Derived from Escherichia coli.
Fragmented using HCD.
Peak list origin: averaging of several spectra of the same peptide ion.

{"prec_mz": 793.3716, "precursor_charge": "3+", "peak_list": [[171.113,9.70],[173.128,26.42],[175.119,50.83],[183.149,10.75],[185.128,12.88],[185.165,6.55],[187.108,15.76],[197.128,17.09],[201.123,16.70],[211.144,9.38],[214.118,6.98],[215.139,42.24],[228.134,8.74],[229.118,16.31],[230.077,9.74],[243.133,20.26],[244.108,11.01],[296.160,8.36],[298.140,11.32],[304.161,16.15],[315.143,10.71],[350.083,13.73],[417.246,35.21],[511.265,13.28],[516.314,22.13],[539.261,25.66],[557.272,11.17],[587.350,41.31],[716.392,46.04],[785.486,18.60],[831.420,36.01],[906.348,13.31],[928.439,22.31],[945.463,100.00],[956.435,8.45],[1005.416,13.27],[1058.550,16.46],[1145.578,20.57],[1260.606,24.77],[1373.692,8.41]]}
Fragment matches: 175.119 y(1) +R, 304.161 y(2) +E, 417.246 y(3) +I, 516.314 y(4) +V, 587.350 y(5) +A, 716.392 y(6) +E, 831.420 y(7) +D, 945.463 y(8) +N, 1058.550 y(9) +I, 1145.578 y(10) +S, 1260.606 y(11) +D, 1373.692 y(12) +L, 243.133 b(2) +EL, 557.272 b(5) +AGW, 906.348 b(8) +MCD, 1005.416 b(9) +V, 928.439 y(8)-NH3, 296.160 b(3)-H2O, 539.261 b(5)-H2O, 215.139 a(2), 171.113 internal-AV, 173.128 internal-SI-CO, 185.128 internal-LA, 201.123 internal-SI, 228.134 internal-IN, 229.118 internal-LD, 230.077 internal-ND, 244.108 internal-GW, 315.143 internal-AGW, 350.083 internal-MCD
Match: ELAGWMCDVLDSINDEAVIER
ID confidence: very strong
Modifications: none | Chemical formula: C101H160N26O36S2 | Calculated mass: 2377.0930 Da | Backbone bonds with an ion: 15 of 20